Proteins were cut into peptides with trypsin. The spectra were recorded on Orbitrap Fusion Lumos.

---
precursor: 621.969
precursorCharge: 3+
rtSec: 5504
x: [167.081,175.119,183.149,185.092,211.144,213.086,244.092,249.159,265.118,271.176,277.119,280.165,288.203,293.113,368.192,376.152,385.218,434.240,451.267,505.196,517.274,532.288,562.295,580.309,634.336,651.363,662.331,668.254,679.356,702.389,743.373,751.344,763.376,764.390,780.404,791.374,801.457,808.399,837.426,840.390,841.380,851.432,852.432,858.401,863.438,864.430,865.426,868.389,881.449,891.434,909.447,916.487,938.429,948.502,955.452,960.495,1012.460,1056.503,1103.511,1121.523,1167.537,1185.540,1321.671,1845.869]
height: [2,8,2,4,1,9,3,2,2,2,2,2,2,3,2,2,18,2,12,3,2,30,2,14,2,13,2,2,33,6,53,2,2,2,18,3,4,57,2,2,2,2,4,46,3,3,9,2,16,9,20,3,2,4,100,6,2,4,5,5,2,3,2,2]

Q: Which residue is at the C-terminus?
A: That is arginine (R).

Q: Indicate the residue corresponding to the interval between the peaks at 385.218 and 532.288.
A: Spacing 147.070 -> phenylalanine (F), residue mass 147.068.

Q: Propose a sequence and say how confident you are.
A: RLDFFETPDYEYLR 0.99

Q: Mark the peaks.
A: {"175.119": "y1+", "288.203": "y2+", "451.267": "y3+", "580.309": "y4+", "743.373": "y5+", "858.401": "y6+", "955.452": "y7+", "1056.503": "y8+", "1185.540": "y9+", "385.218": "b3+", "532.288": "b4+", "679.356": "b5+", "808.399": "b6+", "909.447": "b7+", "1121.523": "b9+", "271.176": "y2-NH3+", "434.240": "y3-NH3+", "562.295": "y4-H2O+", "840.390": "y6-H2O+", "841.380": "y6-NH3+", "938.429": "y7-NH3+", "1167.537": "y9-H2O+", "368.192": "b3-NH3+", "662.331": "b5-NH3+", "791.374": "b6-NH3+", "891.434": "b7-H2O+", "1103.511": "b9-H2O+", "651.363": "a5+", "780.404": "a6+", "881.449": "a7+", "185.092": "int PD-CO", "213.086": "int PD", "265.118": "int YE-CO", "277.119": "int FE", "293.113": "int YE", "376.152": "int PDY", "505.196": "int PDYE", "668.254": "int PDYEY"}

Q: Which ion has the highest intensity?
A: The peak at m/z 955.452 belongs to y7+, i.e. the last 7 residues (PDYEYLR), charge 1+.

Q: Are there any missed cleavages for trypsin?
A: Number missed: 1, directly after R1.

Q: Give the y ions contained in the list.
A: y1, y2, y3, y4, y5, y6, y7, y8 and y9.

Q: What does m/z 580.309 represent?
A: The signal at m/z 580.309 corresponds to y4+, namely the last 4 residues (EYLR), charge 1+.